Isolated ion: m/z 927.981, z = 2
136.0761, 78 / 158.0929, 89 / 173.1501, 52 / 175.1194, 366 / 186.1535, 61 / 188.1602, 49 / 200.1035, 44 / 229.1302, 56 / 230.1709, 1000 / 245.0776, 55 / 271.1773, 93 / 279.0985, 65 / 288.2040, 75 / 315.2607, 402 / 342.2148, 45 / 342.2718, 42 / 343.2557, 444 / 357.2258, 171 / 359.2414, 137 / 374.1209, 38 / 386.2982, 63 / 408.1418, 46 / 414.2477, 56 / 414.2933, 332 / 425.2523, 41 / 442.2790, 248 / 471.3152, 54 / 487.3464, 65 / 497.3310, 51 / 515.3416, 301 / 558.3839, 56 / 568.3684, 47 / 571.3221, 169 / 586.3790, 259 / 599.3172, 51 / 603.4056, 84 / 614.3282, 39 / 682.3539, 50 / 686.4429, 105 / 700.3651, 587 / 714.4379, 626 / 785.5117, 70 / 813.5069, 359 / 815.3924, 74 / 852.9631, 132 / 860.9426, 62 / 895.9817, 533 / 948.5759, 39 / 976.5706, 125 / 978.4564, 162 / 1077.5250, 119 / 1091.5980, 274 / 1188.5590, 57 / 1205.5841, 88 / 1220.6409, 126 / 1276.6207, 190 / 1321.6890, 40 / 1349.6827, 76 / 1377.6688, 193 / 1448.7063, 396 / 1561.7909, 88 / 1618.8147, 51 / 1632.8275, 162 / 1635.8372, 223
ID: [TMT6plex]-IATAQVYDEEM[Oxidation]ALR 99%
PTMs: a TMT 6/10/11-plex tag on the N-terminus and oxidation on M11
Formula: C77[13C]4H132N19[15N]O27S
Calculated mass: 1853.9396 Da
Explained intensity: 85%
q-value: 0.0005
From protein: Adenosylcobinamide kinase (Dhaf_3286, B8G2F4)
Cleavage: one end was not made by the enzyme
Ion assignments: immonium Y = 136.0761, y1-17 = 158.0929, y1 = 175.1194, AQ internal = 200.1035, cleaved tag = 230.1709, DE internal = 245.0776, y2-17 = 271.1773, YD internal = 279.0985, y2 = 288.2040, a1 = 315.2607, y3-17 = 342.2148, b1 = 343.2557, y3 = 359.2414, DEE internal = 374.1209, a2 = 386.2982, YDE internal = 408.1418, b2 = 414.2933, y4-64 = 442.2790, a3 = 487.3464, b3-18 = 497.3310, b3 = 515.3416, a4 = 558.3839, b4-18 = 568.3684, y5-64 = 571.3221, b4 = 586.3790, a5 = 686.4429, y6-64 = 700.3651, b5 = 714.4379, a6 = 785.5117, b6 = 813.5069, y7-64 = 815.3924, precursor-64^2 = 895.9817, a7 = 948.5759, b7 = 976.5706, y8-64 = 978.4564, y9-64 = 1077.5250, b8 = 1091.5980, y10-64 = 1205.5841, b9 = 1220.6409, y11-64 = 1276.6207, a10 = 1321.6890, b10 = 1349.6827, y12-64 = 1377.6688, y13-64 = 1448.7063

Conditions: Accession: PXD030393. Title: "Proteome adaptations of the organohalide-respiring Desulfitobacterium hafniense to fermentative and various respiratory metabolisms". The origin of the sample is Desulfitobacterium hafniense DCB-2. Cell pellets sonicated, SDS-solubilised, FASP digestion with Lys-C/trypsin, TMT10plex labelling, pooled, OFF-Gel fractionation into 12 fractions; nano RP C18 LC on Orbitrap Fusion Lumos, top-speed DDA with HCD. Recorded for this sample: strain: DCB-2; material: cells; extract: OFF-Gel peptide fraction; fraction: 01. The enzyme used for digestion was trypsin. Instrument: Orbitrap Fusion Lumos; fragmentation: HCD.